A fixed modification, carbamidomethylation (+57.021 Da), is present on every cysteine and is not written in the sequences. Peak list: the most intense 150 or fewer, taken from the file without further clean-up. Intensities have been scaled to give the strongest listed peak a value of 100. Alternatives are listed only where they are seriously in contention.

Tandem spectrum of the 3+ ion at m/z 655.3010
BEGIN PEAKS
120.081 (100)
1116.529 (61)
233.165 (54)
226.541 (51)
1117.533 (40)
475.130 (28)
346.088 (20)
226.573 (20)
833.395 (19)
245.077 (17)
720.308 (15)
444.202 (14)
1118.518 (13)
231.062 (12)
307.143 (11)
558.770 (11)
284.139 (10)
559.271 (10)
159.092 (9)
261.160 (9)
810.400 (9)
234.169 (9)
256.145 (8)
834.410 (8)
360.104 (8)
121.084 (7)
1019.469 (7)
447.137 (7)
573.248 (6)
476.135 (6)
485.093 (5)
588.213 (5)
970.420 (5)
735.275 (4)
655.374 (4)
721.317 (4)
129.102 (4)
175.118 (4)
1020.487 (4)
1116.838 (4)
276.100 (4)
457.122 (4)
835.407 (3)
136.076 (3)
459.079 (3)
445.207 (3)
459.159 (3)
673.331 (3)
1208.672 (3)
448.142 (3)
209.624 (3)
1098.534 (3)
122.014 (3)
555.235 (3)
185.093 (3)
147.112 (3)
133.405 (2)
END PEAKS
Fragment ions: 147.11 is y1 +K; 307.14 is y2 +C; 444.20 is y3 +H; 573.25 is y4 +E; 720.31 is y5 +F; 833.40 is y6 +L; 1019.47 is y7 +W; 1116.53 is y8 +P; 558.77 is y8++; 261.16 is b2 +FI; 735.28 is b6; 129.10 is y1-H2O; 555.24 is y4-H2O; 1098.53 is y8-H2O; 233.17 is a2; 231.06 is internal DD; 245.08 is internal DE; 256.15 is internal PW-CO; 284.14 is internal PW; 346.09 is internal DDD; 360.10 is internal DDE; 475.13 is internal DDDE; 673.33 is internal PWLFE; 120.08 is imm(F); 159.09 is imm(W); 121.08 is imm(F) isotope; 234.17 is a2 isotope; 445.21 is y3 isotope; 476.14 is internal DDDE isotope; 559.27 is y8++ isotope; 721.32 is y5 isotope; 1117.53 is y8 isotope
Sequence: FIDDDEIPWLFEHCK
Reliability: 99%
PTMs: only the fixed ones
Chemical formula: C91H126N20O27S
Monoisotopic mass: 1962.8822 Da
Intensity explained: 75%
Source protein: Glycosyl transferase family 1 domain-containing protein (CBS1_08505, A0ABX5QTI8)
Residues: 254-268
Organism: Fervidobacterium changbaicum
Residues the ladder does not order: F1-I2, D3-E6

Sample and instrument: Sample origin: Fervidobacterium changbaicum. Experimental condition: strain: CBS-1; genome: CP026721. Enzymatic digestion was performed using trypsin. The spectra were recorded on Orbitrap Exploris 480.